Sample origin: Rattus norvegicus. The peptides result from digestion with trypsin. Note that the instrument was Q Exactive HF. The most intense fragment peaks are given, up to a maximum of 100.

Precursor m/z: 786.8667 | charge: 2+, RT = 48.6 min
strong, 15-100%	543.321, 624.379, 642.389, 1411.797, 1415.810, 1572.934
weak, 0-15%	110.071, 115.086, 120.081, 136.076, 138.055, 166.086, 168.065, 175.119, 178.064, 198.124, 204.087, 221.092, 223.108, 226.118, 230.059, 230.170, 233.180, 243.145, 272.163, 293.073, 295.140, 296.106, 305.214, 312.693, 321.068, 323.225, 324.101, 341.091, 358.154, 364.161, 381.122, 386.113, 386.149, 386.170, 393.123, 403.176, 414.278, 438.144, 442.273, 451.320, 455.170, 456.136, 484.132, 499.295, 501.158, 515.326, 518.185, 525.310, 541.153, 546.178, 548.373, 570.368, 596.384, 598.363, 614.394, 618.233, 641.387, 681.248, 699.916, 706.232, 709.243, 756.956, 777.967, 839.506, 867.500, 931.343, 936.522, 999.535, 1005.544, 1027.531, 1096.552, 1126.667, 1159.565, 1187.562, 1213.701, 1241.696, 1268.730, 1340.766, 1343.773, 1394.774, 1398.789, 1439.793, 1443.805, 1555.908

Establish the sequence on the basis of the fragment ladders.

A precursor at m/z 786.8667 with charge 2+ means a neutral mass of 1571.719 Da.

Starting from water plus a proton (19.018), the y series reads from the C-terminus:
y1 166.086: +147.068 = F
y2 223.108: +57.022 = G
y3 386.170: +163.062 = Y
y5 706.232: +320.062 = maybe C(+57.02) + C(+57.02)
y7 931.343: +225.111 = a gap (could be P + Q, in either order)
From the last y ion to the intact peptide (MH+): 641.38 = an unassigned stretch

b ions read from the N-terminal end; the starting point is a proton (1.007):
b1 442.273: +441.266 = H with the terminal +304.21
b2 543.321: +101.048 = T
b3 642.389: +99.068 = V
b5 867.500: +225.111 = a gap (could be P + Q, in either order)
b6 1027.531: +160.031 = C(+57.02)
b7 1187.562: +160.031 = C(+57.02)
Between the last b ion and the whole peptide (MH+ - H2O): 367.15 = an unassigned stretch

Result: [+304.2071]-HTV[225.111]C[+57.0215]C[+57.0215]YGF, incomplete where a mass is shown.

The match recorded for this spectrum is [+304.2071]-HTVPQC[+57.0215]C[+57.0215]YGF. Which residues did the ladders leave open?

225.111: PQ, 225.111 by calculation
The whole peptide comes to 1571.719 Da, against 1571.719 measured.

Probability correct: 0.99
Assigned peaks:
b3: 642.389
b2: 543.321
b3-H2O: 624.379
a3: 614.394
b1: 442.273
int PQC[+57.0215]: 386.149
b5: 867.500
b2-H2O: 525.310
immonium Y: 136.076
y7: 931.343
int PQC[+57.0215]C[+57.0215]: 546.178
b6: 1027.531
tag ion: 305.214
a1: 414.278
int C[+57.0215]C[+57.0215]Y: 484.132
a6: 999.535
a5: 839.506
immonium H: 110.071
a7: 1159.565
a2: 515.326
y1: 166.086
int PQC[+57.0215]C[+57.0215]Y: 709.243
y2: 223.108
immonium F: 120.081
int C[+57.0215]YG: 381.122
b7: 1187.562
int C[+57.0215]C[+57.0215]YG: 541.153
y5: 706.232
y3: 386.170